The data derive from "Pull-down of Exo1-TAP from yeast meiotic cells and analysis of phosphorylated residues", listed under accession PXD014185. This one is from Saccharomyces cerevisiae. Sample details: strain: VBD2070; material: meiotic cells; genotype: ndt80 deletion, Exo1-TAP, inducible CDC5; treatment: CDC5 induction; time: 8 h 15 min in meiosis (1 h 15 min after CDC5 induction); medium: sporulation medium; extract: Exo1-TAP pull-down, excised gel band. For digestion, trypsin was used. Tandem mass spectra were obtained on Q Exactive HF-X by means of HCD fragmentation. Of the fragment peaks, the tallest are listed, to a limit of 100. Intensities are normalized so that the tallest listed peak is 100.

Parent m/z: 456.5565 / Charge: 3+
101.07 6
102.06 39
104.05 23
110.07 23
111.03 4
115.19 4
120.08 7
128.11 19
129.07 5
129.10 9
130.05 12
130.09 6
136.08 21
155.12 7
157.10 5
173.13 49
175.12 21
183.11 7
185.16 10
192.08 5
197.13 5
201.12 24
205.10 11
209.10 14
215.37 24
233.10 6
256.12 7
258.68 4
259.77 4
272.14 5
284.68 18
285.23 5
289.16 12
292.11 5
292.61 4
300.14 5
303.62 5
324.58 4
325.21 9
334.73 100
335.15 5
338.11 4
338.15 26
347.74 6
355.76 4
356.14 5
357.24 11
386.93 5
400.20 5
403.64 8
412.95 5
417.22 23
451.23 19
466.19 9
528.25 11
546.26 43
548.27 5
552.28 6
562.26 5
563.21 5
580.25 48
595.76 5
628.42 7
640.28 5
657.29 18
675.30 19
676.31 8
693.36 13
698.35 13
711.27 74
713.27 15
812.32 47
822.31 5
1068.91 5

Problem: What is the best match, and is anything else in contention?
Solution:
* AHELELEEQNR - 99%

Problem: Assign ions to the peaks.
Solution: y1 at 175.12, y2 at 289.16, y3 at 417.22, y4 at 546.26, y5 at 675.30, b2 at 209.10, b3 at 338.15, b4 at 451.23, b6 at 693.36, y2-NH3 at 272.14, y3-NH3 at 400.20, y4-H2O at 528.25, y5-H2O at 657.29, b5-H2O at 562.26, Q immonium at 101.07, E immonium at 102.06, H immonium at 110.07

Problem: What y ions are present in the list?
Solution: y1, y2, y3, y4 and y5.

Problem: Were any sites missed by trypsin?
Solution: None were missed.